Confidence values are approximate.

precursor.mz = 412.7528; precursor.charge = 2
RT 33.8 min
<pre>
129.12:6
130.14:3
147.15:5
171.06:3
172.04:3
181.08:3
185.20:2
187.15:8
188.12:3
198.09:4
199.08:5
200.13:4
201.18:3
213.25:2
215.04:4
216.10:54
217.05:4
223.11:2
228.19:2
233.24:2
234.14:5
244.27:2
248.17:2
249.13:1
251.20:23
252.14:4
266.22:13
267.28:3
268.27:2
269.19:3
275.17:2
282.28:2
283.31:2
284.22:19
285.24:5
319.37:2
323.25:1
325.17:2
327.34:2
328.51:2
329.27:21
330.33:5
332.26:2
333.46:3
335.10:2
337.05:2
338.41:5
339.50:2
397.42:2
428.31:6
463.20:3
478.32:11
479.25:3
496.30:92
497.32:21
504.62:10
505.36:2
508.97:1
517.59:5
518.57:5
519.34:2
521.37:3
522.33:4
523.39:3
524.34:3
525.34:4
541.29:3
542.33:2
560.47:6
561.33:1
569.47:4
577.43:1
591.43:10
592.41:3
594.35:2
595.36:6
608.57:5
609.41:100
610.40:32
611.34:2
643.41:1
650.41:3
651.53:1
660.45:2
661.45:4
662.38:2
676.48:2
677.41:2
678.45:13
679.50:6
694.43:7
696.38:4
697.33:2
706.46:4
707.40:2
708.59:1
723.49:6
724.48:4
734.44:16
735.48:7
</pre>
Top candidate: TNIVLHK
Chance of being right: 99%
Not ruled out: none
Modifications: none | Chemical formula: C37H65N11O10 | Calculated mass: 823.4916 Da | Backbone bonds with an ion: 6 of 6 | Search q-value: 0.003
Fragment ions: 147.15 -> y1, 284.22 -> y2, 496.30 -> y4, 609.41 -> y5, 723.49 -> y6, 216.10 -> b2, 329.27 -> b3, 428.31 -> b4, 541.29 -> b5, 678.45 -> b6, 129.12 -> y1-H2O, 266.22 -> y2-H2O, 478.32 -> y4-H2O, 591.43 -> y5-H2O, 706.46 -> y6-NH3, 198.09 -> b2-H2O, 199.08 -> b2-NH3, 660.45 -> b6-H2O, 661.45 -> b6-NH3, 497.32 -> y4 isotope, 610.40 -> y5 isotope, 662.38 -> b6-NH3 isotope, 679.50 -> b6 isotope, 707.40 -> y6-NH3 isotope, 724.48 -> y6 isotope

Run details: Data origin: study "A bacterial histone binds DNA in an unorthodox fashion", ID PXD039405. The sample: organism: Bdellovibrio bacteriovorus; material: cells; extract: sucrose gradient top fraction (soluble cytosolic proteins); method: LTQ Orbitrap Velos, CID, 120 min stepped gradient. Peptides were produced with trypsin as the protease. Fragmentation method: CID. MS2 resolution: low (0.5 m/z tolerance).